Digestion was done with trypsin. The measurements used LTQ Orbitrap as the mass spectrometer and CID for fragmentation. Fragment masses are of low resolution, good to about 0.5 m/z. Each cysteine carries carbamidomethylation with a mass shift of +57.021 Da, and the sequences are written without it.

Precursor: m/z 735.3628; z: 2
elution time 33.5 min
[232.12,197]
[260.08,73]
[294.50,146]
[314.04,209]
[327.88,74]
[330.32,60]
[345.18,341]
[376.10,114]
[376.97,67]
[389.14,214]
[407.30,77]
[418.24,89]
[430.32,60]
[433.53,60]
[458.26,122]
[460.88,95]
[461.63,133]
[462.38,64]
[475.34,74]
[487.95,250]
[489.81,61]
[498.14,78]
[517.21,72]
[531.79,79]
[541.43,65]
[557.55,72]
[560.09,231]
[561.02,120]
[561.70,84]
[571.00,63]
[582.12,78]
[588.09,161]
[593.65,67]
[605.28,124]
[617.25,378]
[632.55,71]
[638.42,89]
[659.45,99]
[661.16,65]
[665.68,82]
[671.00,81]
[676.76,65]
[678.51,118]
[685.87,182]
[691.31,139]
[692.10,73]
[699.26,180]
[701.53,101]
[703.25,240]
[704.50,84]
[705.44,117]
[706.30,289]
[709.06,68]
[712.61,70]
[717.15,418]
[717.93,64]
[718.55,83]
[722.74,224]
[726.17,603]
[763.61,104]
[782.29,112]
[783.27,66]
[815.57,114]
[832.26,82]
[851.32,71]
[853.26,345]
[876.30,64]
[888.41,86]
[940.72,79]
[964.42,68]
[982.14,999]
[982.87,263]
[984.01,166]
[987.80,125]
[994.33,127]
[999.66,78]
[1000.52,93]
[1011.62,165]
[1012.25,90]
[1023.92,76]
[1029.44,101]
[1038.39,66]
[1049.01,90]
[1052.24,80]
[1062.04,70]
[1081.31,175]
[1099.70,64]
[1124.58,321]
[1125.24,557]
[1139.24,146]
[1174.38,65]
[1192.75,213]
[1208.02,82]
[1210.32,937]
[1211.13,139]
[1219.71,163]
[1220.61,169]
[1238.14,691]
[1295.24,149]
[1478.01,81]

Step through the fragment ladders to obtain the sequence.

The precursor ion at m/z 735.3628 carries charge 2+, so its neutral mass is 1468.711 Da.

The y series goes from the C-terminus, and its starting value is water plus a proton (19.018):
y? 345.18: +326.16 = a mass that would fit Y + Y
y? 458.26: +113.08 = L/I
y? 605.28: +147.02 = F
y? 706.30: +101.02 = T
y? 853.26: +146.96 = a mass that would fit F, or M(+15.99)
y? 982.14: +128.88 = E
y? 1081.31: +99.17 = V
y? 1210.32: +129.01 = E
Intact peptide (MH+) less the final y ion: 259.40 = a gap (could be C(+57.02) + V, or K/Q + M, in either order)

Stepping through the b ions from the N-terminus, beginning from a proton (1.007):
b2 260.08: +259.07 = a gap (could be C(+57.02) + V, or K/Q + M, in either order)
b3 389.14: +129.06 = E
b4 487.95: +98.81 = V
b5 617.25: +129.30 = E
b? 1012.25: +395.00 = a gap that this step does not resolve
b? 1125.24: +112.99 = L/I
b? 1238.14: +112.90 = L/I
b? 1295.24: +57.10 = G
From the last b ion to the whole peptide (MH+, less water): 156.47 = R

These singly charged ions give only part of the sequence: <gap 259.07>EVE<gap 146.96>TFLLGR. L stands for leucine or isoleucine, which have the same mass.

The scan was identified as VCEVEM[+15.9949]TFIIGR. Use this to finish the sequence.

259.07: VC[+57.0215], 259.099 by calculation
146.96: M[+15.9949], 147.035 by calculation
Its calculated mass is 1468.705 Da, and the precursor gives 1468.711.

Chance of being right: 0.99
Assigned peaks: y2 or a2 (232.12), b2 (260.08), y3-NH3 (327.88), y3 (345.18), b3 (389.14), y4 (458.26), b4 (487.95), y5-NH3 (588.09), y5 (605.28), b5 (617.25), y11++ (685.87), y6 (706.30), precursor-H2O++ (726.17), y7 (853.26), y8-H2O (964.42), y8 (982.14), b8-H2O (994.33), b8 (1012.25), y9 (1081.31), b9 (1125.24), y10 (1210.32), y10 M+1 (1211.13), b10 (1238.14), b11 (1295.24)